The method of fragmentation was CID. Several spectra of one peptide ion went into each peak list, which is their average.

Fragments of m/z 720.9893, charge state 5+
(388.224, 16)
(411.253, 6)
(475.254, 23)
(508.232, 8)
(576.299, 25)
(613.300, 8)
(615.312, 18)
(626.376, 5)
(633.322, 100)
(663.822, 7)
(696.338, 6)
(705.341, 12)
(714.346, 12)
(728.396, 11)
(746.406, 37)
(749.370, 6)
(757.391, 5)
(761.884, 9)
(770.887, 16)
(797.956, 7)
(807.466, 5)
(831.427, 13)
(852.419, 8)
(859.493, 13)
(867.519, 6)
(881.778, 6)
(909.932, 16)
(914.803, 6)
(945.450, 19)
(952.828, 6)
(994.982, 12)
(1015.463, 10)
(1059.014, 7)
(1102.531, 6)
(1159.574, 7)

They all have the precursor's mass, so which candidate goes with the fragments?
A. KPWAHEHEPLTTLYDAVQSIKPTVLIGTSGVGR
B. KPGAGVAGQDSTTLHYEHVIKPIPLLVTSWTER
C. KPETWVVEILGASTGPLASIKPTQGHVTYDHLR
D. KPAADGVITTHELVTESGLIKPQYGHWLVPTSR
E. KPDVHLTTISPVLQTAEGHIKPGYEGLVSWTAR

A, peptide KPWAHEHEPLTTLYDAVQSIKPTVLIGTSGVGR. b and y ion matches: 21 for A, 0 for B, 3 for C, 0 for D and 1 for E.

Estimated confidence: 99%
Fragment annotation: 388.22 = y4 | 411.25 = int. PTVL | 475.25 = y5 | 508.23 = b8²⁺ | 576.30 = y6 | 613.30 = b10²⁺ | 615.31 = y7-H2O | 633.32 = y7 | 663.82 = b11²⁺ | 705.34 = b12-H2O²⁺ | 714.35 = b12²⁺ | 728.40 = y8-H2O | 746.41 = y8 | 749.37 = b6 | 761.88 = b13-H2O²⁺ | 770.89 = b13²⁺ | 797.96 = y16-H2O²⁺ | 852.42 = b14²⁺ | 859.49 = y9 | 881.78 = b23³⁺ | 909.93 = b15²⁺ | 914.80 = b24³⁺ | 945.45 = b16²⁺ | 994.98 = b17²⁺ | 1015.46 = b8 | 1059.01 = b18²⁺ | 1102.53 = b19²⁺